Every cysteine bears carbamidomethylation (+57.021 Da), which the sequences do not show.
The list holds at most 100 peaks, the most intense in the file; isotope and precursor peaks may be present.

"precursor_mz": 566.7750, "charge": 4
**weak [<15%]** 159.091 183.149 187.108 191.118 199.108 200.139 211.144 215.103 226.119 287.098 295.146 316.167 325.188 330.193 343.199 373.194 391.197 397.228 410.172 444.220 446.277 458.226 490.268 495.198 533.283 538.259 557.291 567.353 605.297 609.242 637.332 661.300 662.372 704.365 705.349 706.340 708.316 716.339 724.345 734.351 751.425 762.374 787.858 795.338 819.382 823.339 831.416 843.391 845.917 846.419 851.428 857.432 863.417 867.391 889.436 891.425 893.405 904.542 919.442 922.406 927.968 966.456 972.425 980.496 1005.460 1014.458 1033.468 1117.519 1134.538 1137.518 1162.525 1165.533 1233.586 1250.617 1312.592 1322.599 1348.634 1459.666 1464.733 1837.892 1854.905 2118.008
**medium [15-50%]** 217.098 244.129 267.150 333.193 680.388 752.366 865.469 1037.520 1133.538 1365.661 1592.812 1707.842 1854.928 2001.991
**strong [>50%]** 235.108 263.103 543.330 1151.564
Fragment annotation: 333.193 is y2 +WK | 446.277 is y3 +L | 543.330 is y4 +P | 680.388 is y5 +H | 751.425 is y6 +A | 865.469 is y7 +N | 980.496 is y8 +D | 1037.520 is y9 +G | 1151.564 is y10 +N | 1250.617 is y11 +V | 1365.661 is y12 +D | 1464.733 is y13 +V | 1592.812 is y14 +K | 1707.842 is y15 +D | 1854.905 is y16 +F | 927.968 is y16²⁺ | 2001.991 is y17 +F | 706.340 is y18³⁺ +D | 263.103 is b2 +FD | 410.172 is b3 +F | 1014.458 is b8 | 966.456 is b17²⁺ | 316.167 is y2-NH3 | 1133.538 is y10-H2O | 1348.634 is y12-NH3 | 724.345 is y13-NH3²⁺ | 845.917 is y15-NH3²⁺ | 1837.892 is y16-NH3 | 919.442 is y16-NH3²⁺ | 235.108 is a2 | 183.149 is int. PL-CO | 187.108 is int. VD-CO | 211.144 is int. PL | 215.103 is int. VD | 244.129 is int. DK | 267.150 is int. FF-CO | 287.098 is int. NGD | 295.146 is int. FF | 343.199 is int. DKV | 391.197 is int. FDK | 458.226 is int. DKVD | 490.268 is int. FDKV | 159.091 is W immonium | 846.419 is y15-NH3²⁺ isotope | 1134.538 is y10-H2O isotope
Plausible peptides:
* FDFFDKVDVNGDNAHPLWK | 0.99
PTMs: none
Elemental formula: C106H146N26O30
Calculated mass: 2263.0698 Da
Matched intensity: 69%
Bond coverage: 17 of 18
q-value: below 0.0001
Order taken from the database: W18-K19

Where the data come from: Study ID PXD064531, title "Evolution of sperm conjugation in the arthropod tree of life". Digestion: trypsin. Spectra from Orbitrap Fusion Lumos.